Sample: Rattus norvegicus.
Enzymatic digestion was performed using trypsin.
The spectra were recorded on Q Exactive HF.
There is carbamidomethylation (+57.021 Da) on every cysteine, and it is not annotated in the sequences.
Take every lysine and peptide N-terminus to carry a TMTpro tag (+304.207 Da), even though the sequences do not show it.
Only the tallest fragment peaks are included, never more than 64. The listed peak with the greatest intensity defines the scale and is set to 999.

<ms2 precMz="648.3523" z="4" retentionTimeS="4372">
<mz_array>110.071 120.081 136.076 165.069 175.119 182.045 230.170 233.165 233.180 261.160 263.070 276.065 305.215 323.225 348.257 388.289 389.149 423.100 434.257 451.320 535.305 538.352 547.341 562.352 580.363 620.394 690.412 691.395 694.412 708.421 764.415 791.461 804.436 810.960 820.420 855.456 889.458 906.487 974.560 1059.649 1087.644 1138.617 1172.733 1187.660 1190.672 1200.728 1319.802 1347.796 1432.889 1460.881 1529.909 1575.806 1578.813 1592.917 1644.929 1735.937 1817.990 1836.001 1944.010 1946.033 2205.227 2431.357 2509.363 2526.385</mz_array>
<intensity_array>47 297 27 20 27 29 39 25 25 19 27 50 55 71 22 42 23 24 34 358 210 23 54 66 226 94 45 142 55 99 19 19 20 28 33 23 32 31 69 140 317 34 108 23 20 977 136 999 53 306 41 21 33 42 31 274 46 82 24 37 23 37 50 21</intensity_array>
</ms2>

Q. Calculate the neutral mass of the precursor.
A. A neutral mass of 2589.380 Da follows from (m/z − 1.00728) × 4.

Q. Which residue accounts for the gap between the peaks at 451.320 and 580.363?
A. Gap: 129.043 | Match: glutamate (E) | Residue mass: 129.043

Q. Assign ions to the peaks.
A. 120.081 = immonium F; 233.165 = internal LF-CO; 261.160 = internal LF; 263.070 = internal DM[+15.9949]; 276.065 = internal CD; 305.215 = intact tag; 389.149 = internal LCD; 423.100 = internal CDM[+15.9949]; 451.320 = y1; 562.352 = y2-H2O; 580.363 = y2; 690.412 = y3-H2O; 691.395 = y3-NH3; 708.421 = y3; 791.461 = y4-CH4SO; 810.960 = b11²⁺; 855.456 = y4; 906.487 = y5-CH4SO; 974.560 = b6; 1059.649 = a7; 1087.644 = b7; 1172.733 = a8; 1200.728 = b8; 1319.802 = a9; 1347.796 = b9; 1432.889 = a10; 1460.881 = b10; 1735.937 = b12

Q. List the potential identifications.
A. IRPESSILFLCDM[+15.9949]QEK (firm)

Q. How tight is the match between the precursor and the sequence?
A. The m/z calculates to 648.3521, so the error is +0.4 ppm.

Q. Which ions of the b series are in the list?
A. b6, b7, b8, b9, b10, b11 and b12.

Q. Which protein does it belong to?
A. Isochorismatase domain containing 2A (Isoc2a, A0A8I6GL72), residues 11 to 26.

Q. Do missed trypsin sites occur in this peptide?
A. No.